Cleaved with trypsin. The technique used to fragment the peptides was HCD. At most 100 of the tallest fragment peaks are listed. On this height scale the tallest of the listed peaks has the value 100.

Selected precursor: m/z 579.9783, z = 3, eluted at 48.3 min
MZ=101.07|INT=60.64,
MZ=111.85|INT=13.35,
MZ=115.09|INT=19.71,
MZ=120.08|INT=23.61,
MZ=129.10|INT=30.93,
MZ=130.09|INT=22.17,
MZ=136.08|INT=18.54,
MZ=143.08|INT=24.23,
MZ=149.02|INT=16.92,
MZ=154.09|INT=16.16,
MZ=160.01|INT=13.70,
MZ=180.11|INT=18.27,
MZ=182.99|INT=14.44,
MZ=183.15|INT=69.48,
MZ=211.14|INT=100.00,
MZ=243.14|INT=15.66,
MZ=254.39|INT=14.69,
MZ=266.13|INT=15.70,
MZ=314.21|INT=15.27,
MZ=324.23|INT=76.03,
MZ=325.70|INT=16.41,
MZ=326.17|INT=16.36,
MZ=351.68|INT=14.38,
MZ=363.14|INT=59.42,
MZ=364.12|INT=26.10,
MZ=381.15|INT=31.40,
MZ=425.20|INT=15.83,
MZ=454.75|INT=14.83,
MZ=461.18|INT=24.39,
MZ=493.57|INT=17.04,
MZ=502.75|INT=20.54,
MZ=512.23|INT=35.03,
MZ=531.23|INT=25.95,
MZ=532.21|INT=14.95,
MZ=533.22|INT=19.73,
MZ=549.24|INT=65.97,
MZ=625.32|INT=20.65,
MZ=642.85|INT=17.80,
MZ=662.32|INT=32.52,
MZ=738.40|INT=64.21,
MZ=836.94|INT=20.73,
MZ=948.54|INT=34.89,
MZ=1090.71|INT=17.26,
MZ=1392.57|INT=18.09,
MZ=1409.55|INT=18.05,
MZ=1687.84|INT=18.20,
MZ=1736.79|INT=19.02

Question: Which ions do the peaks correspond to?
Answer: 211.14 is internal PL, 324.23 is internal PLL, 183.15 is internal PL-CO, 549.24 is b5, 738.40 is y6, 101.07 is a1, 363.14 is b3-H2O, 512.23 is y4, 948.54 is y8, 662.32 is b6, 381.15 is b3, 129.10 is y1-H2O, 364.12 is b3-NH3, 531.23 is b5-H2O, 461.18 is b4-NH3, 130.09 is y1-NH3, 625.32 is y5, 136.08 is imm. Y, 425.20 is y3, 266.13 is b2, 314.21 is internal LIS, 532.21 is b5-NH3

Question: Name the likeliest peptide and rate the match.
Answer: QHDPALQPLLISYDK
Reliability: almost certain, 99%
Other possibilities: n/a

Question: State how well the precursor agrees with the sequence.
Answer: The deviation from the calculated m/z of 579.9772 is +1.9 ppm.

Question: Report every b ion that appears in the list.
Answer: b2, b3, b5 and b6.

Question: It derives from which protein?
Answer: Carbonic anhydrase 2 (Ca2, P00920), residues 39 to 53 (shared; other genes: 1).

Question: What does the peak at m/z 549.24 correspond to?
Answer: m/z: 549.24 | Ion: b5 | Description: the first 5 residues (QHDPA), charge 1+